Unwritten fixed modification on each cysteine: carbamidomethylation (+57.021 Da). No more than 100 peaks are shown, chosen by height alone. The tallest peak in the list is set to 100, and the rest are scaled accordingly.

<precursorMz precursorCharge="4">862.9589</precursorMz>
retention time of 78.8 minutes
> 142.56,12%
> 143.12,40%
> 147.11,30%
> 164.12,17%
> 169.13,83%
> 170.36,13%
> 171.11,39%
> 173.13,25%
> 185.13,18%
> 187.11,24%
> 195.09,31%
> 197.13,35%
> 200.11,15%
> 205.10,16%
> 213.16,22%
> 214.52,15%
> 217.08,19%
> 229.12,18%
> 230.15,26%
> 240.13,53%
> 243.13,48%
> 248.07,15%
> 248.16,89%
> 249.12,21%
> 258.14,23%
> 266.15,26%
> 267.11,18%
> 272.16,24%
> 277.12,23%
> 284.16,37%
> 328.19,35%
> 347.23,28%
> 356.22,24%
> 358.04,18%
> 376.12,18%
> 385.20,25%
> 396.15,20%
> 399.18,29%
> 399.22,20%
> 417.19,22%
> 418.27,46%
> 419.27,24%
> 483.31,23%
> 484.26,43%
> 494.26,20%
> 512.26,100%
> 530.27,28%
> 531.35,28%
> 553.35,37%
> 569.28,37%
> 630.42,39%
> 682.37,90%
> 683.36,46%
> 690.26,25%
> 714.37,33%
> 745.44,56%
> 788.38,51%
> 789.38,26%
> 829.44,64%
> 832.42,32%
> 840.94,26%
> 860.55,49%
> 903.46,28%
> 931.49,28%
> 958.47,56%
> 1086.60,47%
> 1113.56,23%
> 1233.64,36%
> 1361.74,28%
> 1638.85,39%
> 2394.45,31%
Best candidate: VAFGHGLFEKPVSIDTIFEKDEMIDVIAVTK
Posterior probability: 99%
Other candidates: none
Molecular formula: C159H250N36O47S; Protein: Large ribosomal subunit protein uL3 (MMYC01_200726, A0A175WGT8); Protein positions: 193-223; Protein's organism: Madurella mycetomatis; Observed mass: 3447.806 Da; Stretches of unproven order: V1-A2, F3-H5, K10-E19, D21-I24
Assigned peaks: a2 (143.12), y1 (147.11), b2 (171.11), y2-H2O (230.15), y2 (248.16), int. PVS-H2O (266.15), int. AVT (272.16), int. PVS (284.16), int. IDV (328.19), y3 (347.23), int. DEM (376.12), int. FGHG (399.18), int. DVIA (399.22), y4 (418.27), y4 M+1 (419.27), a5 (484.26), b5-H2O (494.26), b5 (512.26), y5 (531.35), b6 (569.28), y6 (630.42), b7 (682.37), y7 (745.44), b8 (829.44), b16-H2O²⁺ (840.94), b9 (958.47), y11 (1233.64), y12 (1361.74)

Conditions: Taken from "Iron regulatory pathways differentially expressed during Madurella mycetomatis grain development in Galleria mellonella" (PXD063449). The sample is from Madurella mycetomatis. Sample conditions: strain: MM55; material: mycelia; treatment: iron limitation; time: 7 days; medium: iron-deplete yeast nitrogen base with glucose and glutamine, pH 6.5; extract: SDS lysate, FASP tryptic digest. Digestion enzyme: trypsin. These are HCD spectra acquired on Q Exactive.